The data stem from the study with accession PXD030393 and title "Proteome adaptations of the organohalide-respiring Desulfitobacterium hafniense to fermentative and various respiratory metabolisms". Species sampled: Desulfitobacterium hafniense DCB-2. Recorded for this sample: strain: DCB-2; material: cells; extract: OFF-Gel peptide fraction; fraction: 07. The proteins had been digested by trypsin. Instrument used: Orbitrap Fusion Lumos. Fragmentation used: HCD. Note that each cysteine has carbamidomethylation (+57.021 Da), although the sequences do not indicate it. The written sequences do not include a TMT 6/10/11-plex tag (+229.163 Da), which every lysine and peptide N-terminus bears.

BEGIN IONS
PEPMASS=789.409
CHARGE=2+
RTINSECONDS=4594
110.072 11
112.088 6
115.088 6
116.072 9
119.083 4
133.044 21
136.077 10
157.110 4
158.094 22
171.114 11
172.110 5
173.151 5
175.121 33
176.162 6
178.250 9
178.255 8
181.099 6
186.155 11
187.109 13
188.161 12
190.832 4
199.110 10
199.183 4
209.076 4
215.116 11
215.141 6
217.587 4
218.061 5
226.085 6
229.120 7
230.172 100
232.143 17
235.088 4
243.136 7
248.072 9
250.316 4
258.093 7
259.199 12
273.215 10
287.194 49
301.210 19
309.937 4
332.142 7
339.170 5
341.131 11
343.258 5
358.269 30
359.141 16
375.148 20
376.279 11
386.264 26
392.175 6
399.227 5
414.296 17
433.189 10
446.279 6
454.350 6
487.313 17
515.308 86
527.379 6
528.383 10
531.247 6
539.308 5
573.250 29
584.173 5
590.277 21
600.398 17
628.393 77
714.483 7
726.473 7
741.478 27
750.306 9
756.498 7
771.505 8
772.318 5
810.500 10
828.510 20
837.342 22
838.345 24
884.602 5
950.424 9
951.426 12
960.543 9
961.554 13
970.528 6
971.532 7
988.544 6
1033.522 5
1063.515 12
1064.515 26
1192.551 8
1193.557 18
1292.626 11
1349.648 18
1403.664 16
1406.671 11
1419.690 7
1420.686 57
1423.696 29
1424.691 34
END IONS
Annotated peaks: 112.09 -> immonium R-NH3, 133.04 -> immonium C(cam), 157.11 -> y1-H2O, 158.09 -> y1-NH3, 171.11 -> PT-CO internal, 175.12 -> y1, 181.10 -> PT-H2O internal, 199.11 -> PT internal, 215.12 -> y2-NH3, 215.14 -> EL-CO internal, 218.06 -> CG internal, 229.12 -> VE internal, 230.17 -> intact tag, 232.14 -> y2, 243.14 -> EL internal, 248.07 -> SC internal, 258.09 -> CP internal, 259.20 -> a1, 287.19 -> b1, 341.13 -> CPT-H2O internal, 358.27 -> a2, 359.14 -> CPT internal, 375.15 -> y3-NH3, 386.26 -> b2, 392.18 -> y3, 487.31 -> a3, 515.31 -> b3, 573.25 -> y5-NH3, 590.28 -> y5, 600.40 -> a4, 628.39 -> b4, 741.48 -> b5, 750.31 -> y6, 810.50 -> b6-H2O, 828.51 -> b6, 837.34 -> y7, 838.35 -> y7 M+1, 950.42 -> y8, 960.54 -> a7, 970.53 -> b7-H2O, 971.53 -> b7-H2O M+1, 988.54 -> b7, 1063.52 -> y9, 1192.55 -> y10
Top hit: GVELISCPTCGR
How sure: 99%
Chemical formula: C62[13C]4H113N18[15N]O21S2 | Bond coverage: 10 of 11 | Protein: 4-hydroxy-3-methylbut-2-en-1-yl diphosphate synthase (flavodoxin) (ispG, B8FR29) | Order not fixed by the main ion series: P8-T9